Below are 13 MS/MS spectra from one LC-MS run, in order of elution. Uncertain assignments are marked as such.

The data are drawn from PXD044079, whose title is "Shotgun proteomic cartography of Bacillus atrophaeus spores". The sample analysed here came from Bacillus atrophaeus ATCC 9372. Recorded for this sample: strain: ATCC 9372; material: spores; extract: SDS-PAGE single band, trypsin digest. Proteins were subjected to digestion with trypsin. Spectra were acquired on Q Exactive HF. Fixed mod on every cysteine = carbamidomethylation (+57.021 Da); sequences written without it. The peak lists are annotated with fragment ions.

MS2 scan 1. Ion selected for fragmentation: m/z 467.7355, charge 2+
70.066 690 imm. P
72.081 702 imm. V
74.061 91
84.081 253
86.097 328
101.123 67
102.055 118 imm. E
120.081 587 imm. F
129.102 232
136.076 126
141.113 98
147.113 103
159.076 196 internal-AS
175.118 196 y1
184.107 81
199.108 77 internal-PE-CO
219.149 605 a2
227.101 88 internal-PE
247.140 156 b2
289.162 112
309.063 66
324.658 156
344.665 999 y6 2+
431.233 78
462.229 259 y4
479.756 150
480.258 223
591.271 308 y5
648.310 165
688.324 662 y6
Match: FVPEEASR
Match probability: 0.98
Other contenders: none close
Modifications: none
Formula: C41H63N11O14
Error: +0.9 ppm
Matched intensity: 71%
Backbone bonds with an ion: 4 of 7

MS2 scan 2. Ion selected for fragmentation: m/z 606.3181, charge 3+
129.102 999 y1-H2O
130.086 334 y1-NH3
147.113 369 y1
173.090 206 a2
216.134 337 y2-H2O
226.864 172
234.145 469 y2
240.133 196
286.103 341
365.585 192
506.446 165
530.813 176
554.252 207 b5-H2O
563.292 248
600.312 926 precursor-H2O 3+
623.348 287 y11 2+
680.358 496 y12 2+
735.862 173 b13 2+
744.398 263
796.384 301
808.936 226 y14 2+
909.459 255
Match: EAEKNADRIINESLSK
Match probability: 0.90
Other contenders: none close
Modifications: none
Formula: C75H129N23O29
Error: -0.1 ppm
Matched intensity: 69%
Backbone bonds with an ion: 6 of 15

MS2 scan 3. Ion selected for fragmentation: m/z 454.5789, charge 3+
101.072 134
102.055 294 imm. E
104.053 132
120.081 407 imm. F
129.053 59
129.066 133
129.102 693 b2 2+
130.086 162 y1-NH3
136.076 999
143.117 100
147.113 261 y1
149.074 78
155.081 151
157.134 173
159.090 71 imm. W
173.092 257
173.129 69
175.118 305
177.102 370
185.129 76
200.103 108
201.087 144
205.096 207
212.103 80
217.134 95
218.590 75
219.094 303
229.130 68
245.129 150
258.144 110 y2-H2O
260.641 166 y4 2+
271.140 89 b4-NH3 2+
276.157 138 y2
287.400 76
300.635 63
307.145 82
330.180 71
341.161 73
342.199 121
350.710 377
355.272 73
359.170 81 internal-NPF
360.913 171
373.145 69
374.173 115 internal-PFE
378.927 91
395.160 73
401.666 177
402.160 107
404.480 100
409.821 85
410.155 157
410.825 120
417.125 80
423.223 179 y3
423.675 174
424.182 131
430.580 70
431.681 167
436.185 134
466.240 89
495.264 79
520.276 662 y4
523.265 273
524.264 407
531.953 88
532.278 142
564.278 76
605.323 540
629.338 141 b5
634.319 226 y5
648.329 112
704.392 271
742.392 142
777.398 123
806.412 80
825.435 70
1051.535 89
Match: KKWDAVNPFEK
Match probability: 0.99
Other contenders: none close
Modifications: none
Formula: C64H96N16O17
Error: +0.7 ppm
Matched intensity: 28%
Backbone bonds with an ion: 7 of 10

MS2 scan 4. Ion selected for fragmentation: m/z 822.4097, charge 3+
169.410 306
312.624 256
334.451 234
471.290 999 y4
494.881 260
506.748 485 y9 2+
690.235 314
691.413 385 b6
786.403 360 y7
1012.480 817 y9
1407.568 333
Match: VEHVILSQTSTEEPEAEDPQVK
Match probability: 0.60
Other contenders: none close

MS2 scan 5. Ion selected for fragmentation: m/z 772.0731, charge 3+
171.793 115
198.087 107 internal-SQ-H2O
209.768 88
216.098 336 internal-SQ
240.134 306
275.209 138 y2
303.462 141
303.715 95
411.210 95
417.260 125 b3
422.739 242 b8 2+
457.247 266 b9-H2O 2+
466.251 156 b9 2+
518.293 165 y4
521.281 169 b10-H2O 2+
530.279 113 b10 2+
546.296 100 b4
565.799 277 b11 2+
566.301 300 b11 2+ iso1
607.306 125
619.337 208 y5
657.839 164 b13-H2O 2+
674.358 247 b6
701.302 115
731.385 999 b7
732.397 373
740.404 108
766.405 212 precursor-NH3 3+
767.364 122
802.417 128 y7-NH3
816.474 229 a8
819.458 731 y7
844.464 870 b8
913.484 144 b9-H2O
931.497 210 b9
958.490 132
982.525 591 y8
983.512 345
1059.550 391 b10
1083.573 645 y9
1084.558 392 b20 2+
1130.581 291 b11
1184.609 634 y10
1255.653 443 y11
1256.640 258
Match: RFLEGAGLSQATTYSLTNEKK
Match probability: 0.99
Other contenders: none close
Modifications: none
Formula: C101H164N28O34
Error: +0.4 ppm
Matched intensity: 81%
Backbone bonds with an ion: 15 of 20

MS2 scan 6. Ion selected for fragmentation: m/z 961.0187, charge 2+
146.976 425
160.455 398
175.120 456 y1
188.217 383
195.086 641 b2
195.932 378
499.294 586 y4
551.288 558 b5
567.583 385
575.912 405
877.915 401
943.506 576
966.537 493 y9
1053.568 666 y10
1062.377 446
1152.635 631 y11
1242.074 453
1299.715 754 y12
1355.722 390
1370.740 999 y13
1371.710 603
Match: GHKDIAFVSGPLAEPINR
Match probability: 0.90
Other contenders: none close
Modifications: none
Formula: C86H137N25O25
Error: +0.6 ppm
Matched intensity: 52%
Backbone bonds with an ion: 8 of 17

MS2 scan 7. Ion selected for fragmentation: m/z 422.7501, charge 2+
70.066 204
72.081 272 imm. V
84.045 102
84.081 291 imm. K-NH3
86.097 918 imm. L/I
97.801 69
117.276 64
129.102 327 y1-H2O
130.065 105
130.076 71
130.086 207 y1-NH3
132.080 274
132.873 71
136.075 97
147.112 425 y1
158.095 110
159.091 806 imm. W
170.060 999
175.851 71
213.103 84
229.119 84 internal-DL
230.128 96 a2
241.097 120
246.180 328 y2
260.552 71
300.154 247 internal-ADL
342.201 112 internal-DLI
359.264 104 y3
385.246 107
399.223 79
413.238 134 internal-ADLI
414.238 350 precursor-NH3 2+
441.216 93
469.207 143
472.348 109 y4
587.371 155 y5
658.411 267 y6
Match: WADLIVK
Match probability: 0.99
Other contenders: none close
Modifications: none
Formula: C41H65N9O10
Error: +0.2 ppm
Matched intensity: 64%
Backbone bonds with an ion: 6 of 6

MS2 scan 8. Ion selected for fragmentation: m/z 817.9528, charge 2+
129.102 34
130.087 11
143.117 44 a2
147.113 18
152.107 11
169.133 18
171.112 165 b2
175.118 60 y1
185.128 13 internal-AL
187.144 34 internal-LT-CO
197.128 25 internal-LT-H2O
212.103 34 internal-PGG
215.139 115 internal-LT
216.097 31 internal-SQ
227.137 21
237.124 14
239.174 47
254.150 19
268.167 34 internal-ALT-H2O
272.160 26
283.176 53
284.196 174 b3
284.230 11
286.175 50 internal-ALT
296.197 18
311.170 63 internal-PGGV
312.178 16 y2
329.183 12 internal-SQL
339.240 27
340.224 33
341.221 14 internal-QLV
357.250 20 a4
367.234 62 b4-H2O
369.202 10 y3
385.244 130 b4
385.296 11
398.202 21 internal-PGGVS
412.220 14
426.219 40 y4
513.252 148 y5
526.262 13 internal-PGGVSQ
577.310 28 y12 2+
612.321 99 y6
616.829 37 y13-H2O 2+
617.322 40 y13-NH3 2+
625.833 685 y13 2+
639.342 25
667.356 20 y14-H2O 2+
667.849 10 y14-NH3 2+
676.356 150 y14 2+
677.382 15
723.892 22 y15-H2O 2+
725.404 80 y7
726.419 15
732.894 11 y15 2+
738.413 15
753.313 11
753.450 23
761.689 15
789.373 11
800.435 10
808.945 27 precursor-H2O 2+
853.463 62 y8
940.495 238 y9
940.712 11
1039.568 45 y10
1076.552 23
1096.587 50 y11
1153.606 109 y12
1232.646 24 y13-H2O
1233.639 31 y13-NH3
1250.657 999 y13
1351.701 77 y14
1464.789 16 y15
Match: VALTPGGVSQLVSGGHR
Match probability: 0.99
Other contenders: none close
Modifications: none
Formula: C70H119N23O22
Error: +0.6 ppm
Matched intensity: 88%
Backbone bonds with an ion: 15 of 16

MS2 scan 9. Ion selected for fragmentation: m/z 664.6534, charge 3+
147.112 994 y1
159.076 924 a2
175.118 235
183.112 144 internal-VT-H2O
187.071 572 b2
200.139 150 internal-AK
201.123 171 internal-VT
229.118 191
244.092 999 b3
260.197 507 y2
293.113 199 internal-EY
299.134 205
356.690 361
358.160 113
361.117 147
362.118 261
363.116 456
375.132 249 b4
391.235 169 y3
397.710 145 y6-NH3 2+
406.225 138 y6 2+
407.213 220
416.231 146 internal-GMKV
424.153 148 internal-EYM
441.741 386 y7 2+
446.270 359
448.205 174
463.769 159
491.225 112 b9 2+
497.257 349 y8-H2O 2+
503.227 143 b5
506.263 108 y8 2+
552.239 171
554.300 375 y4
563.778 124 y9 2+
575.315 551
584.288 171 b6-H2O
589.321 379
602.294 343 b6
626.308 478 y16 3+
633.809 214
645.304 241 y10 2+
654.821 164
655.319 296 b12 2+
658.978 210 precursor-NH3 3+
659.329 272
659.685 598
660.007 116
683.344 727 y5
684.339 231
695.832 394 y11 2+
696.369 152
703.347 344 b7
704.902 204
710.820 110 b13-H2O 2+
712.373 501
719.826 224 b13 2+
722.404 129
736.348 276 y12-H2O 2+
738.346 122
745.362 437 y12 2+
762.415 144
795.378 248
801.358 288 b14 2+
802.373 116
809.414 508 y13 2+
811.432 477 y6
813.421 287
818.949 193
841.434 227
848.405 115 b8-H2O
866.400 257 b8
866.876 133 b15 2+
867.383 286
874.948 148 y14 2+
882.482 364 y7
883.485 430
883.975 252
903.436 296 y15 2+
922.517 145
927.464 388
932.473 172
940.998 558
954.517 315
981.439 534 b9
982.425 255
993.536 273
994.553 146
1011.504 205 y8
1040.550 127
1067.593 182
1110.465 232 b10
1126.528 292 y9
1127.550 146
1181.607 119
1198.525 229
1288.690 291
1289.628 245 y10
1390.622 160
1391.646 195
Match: DAGMKVTYDEAKEYMLK
Match probability: 0.99
Other contenders: none close
Modifications: none
Formula: C87H138N20O29S2
Error: +0.2 ppm
Matched intensity: 55%
Backbone bonds with an ion: 16 of 16

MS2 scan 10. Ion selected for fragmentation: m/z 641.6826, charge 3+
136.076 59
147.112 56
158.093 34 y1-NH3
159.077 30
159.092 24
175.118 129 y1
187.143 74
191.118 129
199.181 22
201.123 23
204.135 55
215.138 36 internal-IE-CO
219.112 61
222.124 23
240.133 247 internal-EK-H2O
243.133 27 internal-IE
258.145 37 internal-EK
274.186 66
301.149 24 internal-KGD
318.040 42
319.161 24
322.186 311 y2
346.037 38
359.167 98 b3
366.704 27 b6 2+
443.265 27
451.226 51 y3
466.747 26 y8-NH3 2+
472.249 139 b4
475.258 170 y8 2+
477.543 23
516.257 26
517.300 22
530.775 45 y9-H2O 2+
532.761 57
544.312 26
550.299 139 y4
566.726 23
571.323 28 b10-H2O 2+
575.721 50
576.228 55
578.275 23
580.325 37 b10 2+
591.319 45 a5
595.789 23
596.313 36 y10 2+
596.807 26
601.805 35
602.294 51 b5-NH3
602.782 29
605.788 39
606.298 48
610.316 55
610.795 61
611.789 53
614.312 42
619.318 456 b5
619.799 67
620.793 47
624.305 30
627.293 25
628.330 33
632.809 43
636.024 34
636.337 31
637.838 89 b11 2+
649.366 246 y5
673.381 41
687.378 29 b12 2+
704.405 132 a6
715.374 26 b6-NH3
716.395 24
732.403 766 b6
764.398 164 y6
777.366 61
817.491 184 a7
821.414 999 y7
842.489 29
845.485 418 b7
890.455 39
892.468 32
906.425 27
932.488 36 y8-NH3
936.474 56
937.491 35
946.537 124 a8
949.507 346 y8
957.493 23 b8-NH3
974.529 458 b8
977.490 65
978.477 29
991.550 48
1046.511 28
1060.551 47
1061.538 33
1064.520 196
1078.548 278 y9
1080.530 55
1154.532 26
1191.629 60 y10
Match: RSDIFLIEKGDVVEFR
Match probability: 0.99
Other contenders: none close
Modifications: none
Formula: C87H139N23O26
Error: -0.1 ppm
Matched intensity: 71%
Backbone bonds with an ion: 13 of 15

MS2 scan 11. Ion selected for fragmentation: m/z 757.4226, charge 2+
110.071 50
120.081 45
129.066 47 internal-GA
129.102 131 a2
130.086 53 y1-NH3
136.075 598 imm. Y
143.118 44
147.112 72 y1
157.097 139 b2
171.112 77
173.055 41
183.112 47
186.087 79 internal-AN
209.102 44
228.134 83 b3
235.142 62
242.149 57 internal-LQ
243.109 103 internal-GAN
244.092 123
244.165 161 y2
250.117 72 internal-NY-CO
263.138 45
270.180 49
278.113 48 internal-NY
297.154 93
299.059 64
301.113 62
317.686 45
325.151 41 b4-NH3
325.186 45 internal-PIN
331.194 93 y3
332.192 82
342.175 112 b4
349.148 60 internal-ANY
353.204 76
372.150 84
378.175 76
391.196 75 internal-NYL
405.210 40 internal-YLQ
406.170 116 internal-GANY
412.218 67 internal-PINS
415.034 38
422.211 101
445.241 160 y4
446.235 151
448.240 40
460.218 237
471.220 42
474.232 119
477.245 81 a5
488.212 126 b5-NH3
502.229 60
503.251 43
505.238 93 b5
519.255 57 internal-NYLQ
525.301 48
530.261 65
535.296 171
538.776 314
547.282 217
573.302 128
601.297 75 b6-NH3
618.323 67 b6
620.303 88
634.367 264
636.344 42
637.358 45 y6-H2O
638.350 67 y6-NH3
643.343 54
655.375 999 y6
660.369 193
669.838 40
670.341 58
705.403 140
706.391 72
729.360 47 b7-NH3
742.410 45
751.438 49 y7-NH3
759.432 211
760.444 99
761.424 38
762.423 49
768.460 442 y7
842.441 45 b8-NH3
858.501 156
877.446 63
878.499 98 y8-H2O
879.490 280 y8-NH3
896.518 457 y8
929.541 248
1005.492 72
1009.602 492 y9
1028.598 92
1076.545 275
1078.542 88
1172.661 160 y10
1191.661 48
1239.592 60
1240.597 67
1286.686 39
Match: VGANYLQLPINSPK
Match probability: 0.99
Other contenders: none close
Modifications: none
Formula: C69H112N18O20
Error: +0.4 ppm
Matched intensity: 52%
Backbone bonds with an ion: 11 of 13
Probably co-isolated: HANVIVAGDQAYVAVVLTNGQK [z=3] - 209.10 = b2, 332.19 = y3, 422.21 = b4, 446.24 = y4, 535.30 = b5, 547.28 = y5, 634.37 = b6, 660.37 = y6, 705.40 = b7, 759.43 = y7, 762.42 = b8, 858.50 = y8, 877.45 = b9, 929.54 = y9, 1076.55 = b11, 1191.66 = y11

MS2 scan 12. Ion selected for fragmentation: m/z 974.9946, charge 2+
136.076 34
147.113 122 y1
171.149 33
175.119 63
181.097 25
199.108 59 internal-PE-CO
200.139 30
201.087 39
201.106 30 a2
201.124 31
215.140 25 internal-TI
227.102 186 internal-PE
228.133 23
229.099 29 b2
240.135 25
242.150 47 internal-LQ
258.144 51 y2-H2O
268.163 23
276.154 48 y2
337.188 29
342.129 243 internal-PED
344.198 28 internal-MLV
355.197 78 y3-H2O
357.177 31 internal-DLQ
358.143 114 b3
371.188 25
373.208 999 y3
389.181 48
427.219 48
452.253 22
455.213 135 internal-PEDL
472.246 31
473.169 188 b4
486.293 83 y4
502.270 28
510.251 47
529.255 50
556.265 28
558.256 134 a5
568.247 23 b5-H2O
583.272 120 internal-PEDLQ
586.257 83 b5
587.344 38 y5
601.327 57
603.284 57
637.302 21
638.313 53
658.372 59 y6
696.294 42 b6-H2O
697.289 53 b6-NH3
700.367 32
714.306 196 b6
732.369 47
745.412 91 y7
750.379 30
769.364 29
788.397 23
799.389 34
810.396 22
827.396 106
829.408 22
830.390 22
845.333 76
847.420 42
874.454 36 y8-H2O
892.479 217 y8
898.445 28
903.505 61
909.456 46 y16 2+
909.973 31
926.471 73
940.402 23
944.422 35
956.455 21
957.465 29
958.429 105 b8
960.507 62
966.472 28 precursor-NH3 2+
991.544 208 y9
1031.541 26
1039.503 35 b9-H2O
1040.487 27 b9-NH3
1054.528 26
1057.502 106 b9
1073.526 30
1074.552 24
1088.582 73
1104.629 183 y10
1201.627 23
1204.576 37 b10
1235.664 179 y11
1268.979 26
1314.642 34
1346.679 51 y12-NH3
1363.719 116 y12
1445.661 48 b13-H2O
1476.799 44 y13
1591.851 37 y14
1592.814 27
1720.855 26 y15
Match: MPEDLQMLVFSATIPEK
Match probability: 0.99
Other contenders: none close
Modifications: none
Formula: C87H141N19O27S2
Error: +3.1 ppm
Matched intensity: 71%
Backbone bonds with an ion: 16 of 16

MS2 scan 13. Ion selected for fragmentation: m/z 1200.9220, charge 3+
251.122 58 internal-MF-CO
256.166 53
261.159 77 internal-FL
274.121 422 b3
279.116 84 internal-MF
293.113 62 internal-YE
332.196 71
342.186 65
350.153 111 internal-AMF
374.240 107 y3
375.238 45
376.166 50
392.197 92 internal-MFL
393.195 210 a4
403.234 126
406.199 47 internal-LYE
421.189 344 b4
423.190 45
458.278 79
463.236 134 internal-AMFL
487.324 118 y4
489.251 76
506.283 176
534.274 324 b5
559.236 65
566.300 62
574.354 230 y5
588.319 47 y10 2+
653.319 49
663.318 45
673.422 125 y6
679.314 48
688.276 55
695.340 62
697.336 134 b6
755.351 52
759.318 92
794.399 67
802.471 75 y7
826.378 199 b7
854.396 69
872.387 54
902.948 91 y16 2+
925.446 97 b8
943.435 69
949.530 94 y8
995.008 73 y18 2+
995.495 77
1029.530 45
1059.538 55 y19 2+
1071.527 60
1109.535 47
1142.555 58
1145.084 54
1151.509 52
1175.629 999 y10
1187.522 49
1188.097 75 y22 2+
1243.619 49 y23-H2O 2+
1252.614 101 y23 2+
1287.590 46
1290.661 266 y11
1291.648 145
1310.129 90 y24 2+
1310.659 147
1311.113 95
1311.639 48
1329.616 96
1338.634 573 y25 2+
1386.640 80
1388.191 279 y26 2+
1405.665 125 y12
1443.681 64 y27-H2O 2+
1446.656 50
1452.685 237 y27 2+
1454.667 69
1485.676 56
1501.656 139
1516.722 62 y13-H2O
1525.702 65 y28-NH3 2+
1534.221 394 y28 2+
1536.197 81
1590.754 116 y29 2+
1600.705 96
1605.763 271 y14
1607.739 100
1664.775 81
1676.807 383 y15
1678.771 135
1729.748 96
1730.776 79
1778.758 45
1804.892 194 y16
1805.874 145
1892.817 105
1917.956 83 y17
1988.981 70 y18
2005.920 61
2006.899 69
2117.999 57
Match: AAMFLYEVGDESAVEALKAAEDDPEFEVSLQVK
Match probability: 0.90
Other contenders: none close
Modifications: none
Formula: C160H246N36O56S
Error: +5.9 ppm
Matched intensity: 66%
Backbone bonds with an ion: 24 of 32